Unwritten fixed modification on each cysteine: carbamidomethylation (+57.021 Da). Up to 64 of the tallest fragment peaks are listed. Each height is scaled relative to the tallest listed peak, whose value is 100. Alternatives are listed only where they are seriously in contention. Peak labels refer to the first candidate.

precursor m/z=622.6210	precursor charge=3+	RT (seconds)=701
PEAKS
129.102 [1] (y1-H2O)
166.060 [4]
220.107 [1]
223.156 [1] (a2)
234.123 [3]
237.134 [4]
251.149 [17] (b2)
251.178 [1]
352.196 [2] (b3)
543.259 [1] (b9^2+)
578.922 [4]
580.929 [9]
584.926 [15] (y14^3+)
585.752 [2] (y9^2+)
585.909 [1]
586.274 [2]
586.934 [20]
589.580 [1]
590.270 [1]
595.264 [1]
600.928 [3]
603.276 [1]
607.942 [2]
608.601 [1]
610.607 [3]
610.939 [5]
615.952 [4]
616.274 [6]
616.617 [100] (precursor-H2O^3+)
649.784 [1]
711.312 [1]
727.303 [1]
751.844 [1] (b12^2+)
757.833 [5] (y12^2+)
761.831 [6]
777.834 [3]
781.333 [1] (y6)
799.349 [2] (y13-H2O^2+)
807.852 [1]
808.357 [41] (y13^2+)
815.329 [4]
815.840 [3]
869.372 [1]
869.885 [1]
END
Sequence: IHTSEKPYECKECGK
ID confidence: 0.90
Mods: only the fixed ones | Molecular formula: C78H124N22O27S2 | Theoretical neutral mass: 1864.8448 Da | Mass error: -1.9 ppm | Share of listed intensity explained: 66% | Bond coverage: 6 of 14 | Precursor neutral mass: 1864.841 Da

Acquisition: Recorded for this sample: run type: standard. Fragmentation: HCD. Source: synthetic peptides.